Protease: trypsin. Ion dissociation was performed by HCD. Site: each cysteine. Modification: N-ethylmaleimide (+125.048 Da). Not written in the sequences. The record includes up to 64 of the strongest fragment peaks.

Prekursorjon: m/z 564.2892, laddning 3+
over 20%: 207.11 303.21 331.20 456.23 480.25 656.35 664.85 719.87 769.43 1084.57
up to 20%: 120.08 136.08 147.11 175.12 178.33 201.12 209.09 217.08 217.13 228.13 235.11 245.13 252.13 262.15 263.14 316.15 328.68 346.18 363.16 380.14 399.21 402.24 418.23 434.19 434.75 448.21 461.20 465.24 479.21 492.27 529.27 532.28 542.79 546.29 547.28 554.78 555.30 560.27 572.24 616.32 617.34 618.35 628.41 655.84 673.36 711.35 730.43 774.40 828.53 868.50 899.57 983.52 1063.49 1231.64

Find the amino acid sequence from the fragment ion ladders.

The precursor, m/z 564.2892 with charge state 3+, has neutral mass 1689.846 Da.

The y series goes from the C-terminus, and its starting value is water plus a proton (19.018):
y1 175.12: +156.10 = R
y2 262.15: +87.03 = S
y3 399.21: +137.06 = H
y4 456.23: +57.02 = G
y5 555.30: +99.07 = V
y6 656.35: +101.05 = T
y7 769.43: +113.08 = L/I
y8 868.50: +99.07 = V
y9 983.52: +115.02 = D
y10 1084.57: +101.05 = T
y11 1231.64: +147.07 = F
Whole peptide (MH+) minus the last y ion: 459.21 = a stretch that the mass alone does not identify

b ladder, read from the N-terminal end, beginning with a proton (1.007):
b2 235.11: +234.10 = a mass that would fit A + Y, or F + S, or H + P
b3 363.16: +128.05 = Q

b 363.16 plus y 1231.64 differs from the neutral mass plus two protons by 97.06 = P

What the steps support is <234.10>QPFTDVLTVGHSR; they leave the rest open. Read L as L or I.

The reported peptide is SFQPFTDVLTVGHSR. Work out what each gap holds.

SF weighs 234.100, for the gap of 234.10.
The peptide's calculated mass is 1689.847 Da.

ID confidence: 99%
Annotation: 175.12 is y1, 262.15 is y2, 399.21 is y3, 456.23 is y4, 555.30 is y5, 656.35 is y6, 328.68 is y6²⁺, 769.43 is y7, 868.50 is y8, 434.75 is y8²⁺, 983.52 is y9, 492.27 is y9²⁺, 1084.57 is y10, 542.79 is y10²⁺, 1231.64 is y11, 616.32 is y11²⁺, 664.85 is y12²⁺, 235.11 is b2, 363.16 is b3, 655.84 is y12-H2O²⁺, 719.87 is y13-H2O²⁺, 207.11 is a2, 201.12 is TV internal, 217.08 is TD internal, 217.13 is PF-CO internal, 245.13 is PF internal, 316.15 is TDV internal, 346.18 is PFT internal, 461.20 is PFTD internal, 560.27 is PFTDV internal, 673.36 is PFTDVL internal, 120.08 is imm(F)